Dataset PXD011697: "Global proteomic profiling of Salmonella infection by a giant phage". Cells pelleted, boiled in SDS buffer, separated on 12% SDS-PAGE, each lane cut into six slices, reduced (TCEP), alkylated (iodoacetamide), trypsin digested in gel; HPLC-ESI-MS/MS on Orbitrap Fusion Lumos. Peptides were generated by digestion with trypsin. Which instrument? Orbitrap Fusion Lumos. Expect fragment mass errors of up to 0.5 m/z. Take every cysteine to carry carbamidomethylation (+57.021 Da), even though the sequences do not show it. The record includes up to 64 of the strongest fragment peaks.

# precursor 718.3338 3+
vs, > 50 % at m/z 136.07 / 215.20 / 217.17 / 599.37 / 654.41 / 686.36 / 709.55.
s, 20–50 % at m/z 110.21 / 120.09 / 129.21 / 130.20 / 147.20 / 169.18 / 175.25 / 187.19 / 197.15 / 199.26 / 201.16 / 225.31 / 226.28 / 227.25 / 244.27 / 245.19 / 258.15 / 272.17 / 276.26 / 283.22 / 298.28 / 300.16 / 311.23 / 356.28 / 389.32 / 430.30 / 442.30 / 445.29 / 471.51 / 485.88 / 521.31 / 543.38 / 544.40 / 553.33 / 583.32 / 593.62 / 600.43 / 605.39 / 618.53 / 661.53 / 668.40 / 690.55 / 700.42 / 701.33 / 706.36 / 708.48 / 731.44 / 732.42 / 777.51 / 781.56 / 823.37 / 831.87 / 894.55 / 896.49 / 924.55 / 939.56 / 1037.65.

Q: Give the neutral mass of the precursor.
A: Multiplying (m/z − 1.00728) by 3 gives a neutral mass of 2151.980 Da.

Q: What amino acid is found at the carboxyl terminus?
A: Lysine, i.e. K.

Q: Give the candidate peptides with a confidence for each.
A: VDM[Oxidation]EQVM[Oxidation]NHLFATTDLEK
Confidence in the match: 99%
Alternatives: none close

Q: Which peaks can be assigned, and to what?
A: 110.21 is imm(H); 120.09 is imm(F); 129.21 is y(1)-H2O; 147.20 is y(1); 187.19 is a(2); 197.15 is b(2)-H2O; 215.20 is b(2); 276.26 is y(2); 389.32 is y(3); 430.30 is y(11)³⁺; 605.39 is y(5); 706.36 is y(6); 777.51 is y(7); 831.87 is y(14)²⁺; 896.49 is y(15)²⁺; 924.55 is y(8); 939.56 is b(16)²⁺; 1037.65 is y(9)

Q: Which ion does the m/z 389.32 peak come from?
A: m/z 389.32, ion y(3), the last 3 residues (LEK), charge 1+.

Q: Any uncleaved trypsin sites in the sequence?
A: Missed cleavages: none.